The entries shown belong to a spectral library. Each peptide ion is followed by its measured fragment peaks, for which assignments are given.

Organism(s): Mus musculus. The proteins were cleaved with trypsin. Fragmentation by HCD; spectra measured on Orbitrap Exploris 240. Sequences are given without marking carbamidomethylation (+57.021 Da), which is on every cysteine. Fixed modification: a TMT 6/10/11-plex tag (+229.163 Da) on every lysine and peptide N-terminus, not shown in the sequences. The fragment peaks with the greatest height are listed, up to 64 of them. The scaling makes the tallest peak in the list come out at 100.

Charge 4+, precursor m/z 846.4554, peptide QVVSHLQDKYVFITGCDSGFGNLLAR
  (110.0709 76) = H immonium
  (120.0804 77) = F immonium
  (133.0426 19) = C(cam) immonium
  (175.1184 27) = y1
  (199.1072 13)
  (227.1021 22)
  (230.1692 34) = whole tag
  (246.1554 18) = y2
  (296.1234 13)
  (359.2394 13) = y3
  (376.7335 27)
  (381.7258 20) = b5-H2O++
  (387.1323 16)
  (390.7309 46) = b5++
  (430.2849 13)
  (447.2726 22) = b6++
  (457.2959 20) = b2
  (498.6316 58) = b9+++
  (511.3017 13) = b7++
  (543.6541 37)
  (552.9859 100) = b10+++
  (556.3643 28) = b3
  (568.8154 20) = b8++
  (576.6772 28)
  (586.0085 93) = b11+++
  (593.3474 16)
  (625.3864 13) = b4-H2O
  (626.0341 18)
  (635.0311 55) = b12+++
  (643.3917 95) = b4
  (676.3873 14)
  (694.3953 35)
  (695.3959 55)
  (747.4428 17) = b9++
  (780.4544 23) = b5
  (790.4546 24) = y7
  (815.4775 13)
  (824.4357 30)
  (825.4380 31)
  (828.9753 33) = b10++
  (841.4636 37)
  (842.4667 53)
  (878.5092 46) = b11++
  (923.5006 28)
  (924.5057 41)
  (934.5079 68) = y9
  (938.0453 13)
  (940.5318 18)
  (941.5346 28)
  (952.0437 37) = b12++
  (997.5534 14)
  (998.5535 24)
  (1008.5848 16) = b13++
  (1023.5741 17)
  (1049.5344 38) = y10
  (1125.6107 19)
  (1126.6151 32)
  (1183.6041 17)
  (1184.6061 19)
  (1209.5619 16) = y11
  (1266.5867 42) = y12
  (1367.6337 47) = y13
  (1409.6997 25)
  (1410.7019 39)
Estimated confidence: firm, 99%

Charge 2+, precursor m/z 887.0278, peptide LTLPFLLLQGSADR
  (110.0712 25)
  (112.0866 8) = R-NH3 immonium
  (120.0806 34) = F immonium
  (136.0755 13)
  (158.0919 11) = y1-NH3
  (175.1186 63) = y1
  (188.1596 12)
  (208.0963 8)
  (230.1696 100) = whole tag
  (315.2585 15) = a1
  (331.2174 32)
  (343.2536 26) = b1
  (345.1969 12)
  (359.2123 59)
  (376.2754 13)
  (424.7382 10)
  (425.2408 19)
  (430.2854 21)
  (444.3017 39) = b2
  (458.2804 36)
  (529.3898 10) = a3
  (536.3193 14)
  (537.3220 16)
  (545.3129 35)
  (557.3854 29) = b3
  (571.3639 9)
  (616.3835 9)
  (623.8629 9)
  (624.3630 10)
  (644.3431 10)
  (644.3842 17)
  (773.3871 13)
  (791.4488 10)
  (792.4523 14)
  (801.5087 14) = b5
  (814.4485 12)
  (815.4531 26)
  (848.4677 12)
  (849.4734 15)
  (877.4850 12)
  (914.5902 17) = b6
  (919.5034 13)
  (920.5121 28)
  (980.5206 18)
  (1020.5816 8)
  (1027.6748 8) = b7
  (1127.5906 27)
  (1128.5906 32)
  (1216.6675 68) = y11
  (1227.6672 13)
  (1235.6530 9)
  (1236.6511 10)
  (1313.6913 22)
  (1314.6942 40)
  (1329.7529 14) = y12
  (1412.7581 14)
  (1413.7637 35) = y13-NH3
  (1430.8015 28) = y13
  (1542.8053 17)
  (1596.8184 8)
  (1613.8430 32)
  (1614.8330 58)
  (1615.8563 37)
  (1618.8818 10)
Estimated confidence: firm, 99%